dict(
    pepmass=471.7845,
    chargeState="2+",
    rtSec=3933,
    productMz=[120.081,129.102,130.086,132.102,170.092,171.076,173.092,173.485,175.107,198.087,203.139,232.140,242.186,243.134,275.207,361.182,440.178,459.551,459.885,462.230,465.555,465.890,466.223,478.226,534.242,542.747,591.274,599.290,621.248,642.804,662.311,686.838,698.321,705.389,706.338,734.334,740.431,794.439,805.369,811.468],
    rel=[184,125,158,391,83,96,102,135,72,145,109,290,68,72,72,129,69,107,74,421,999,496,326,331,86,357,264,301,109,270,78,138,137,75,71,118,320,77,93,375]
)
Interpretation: KLLQEAGAL, probable, 90%
Mods: none
Formula: C42H75N11O13
Calculated mass: 941.5546 Da
Precursor mass error: -0.1 ppm
Bond coverage: 3 of 8
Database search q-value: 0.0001
Assignments:
132.102 → y1
203.139 → y2
242.186 → b2
740.431 → b7
794.439 → b8-NH3
811.468 → b8

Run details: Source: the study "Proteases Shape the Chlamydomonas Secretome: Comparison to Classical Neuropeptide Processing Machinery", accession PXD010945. Species: Chlamydomonas reinhardtii. Conditions of this sample: material: soluble secretome of mating gametes; extract: SDS-PAGE gel slice, tryptic digest. Digestion of the proteins employed trypsin. The spectra were recorded on Orbitrap Fusion.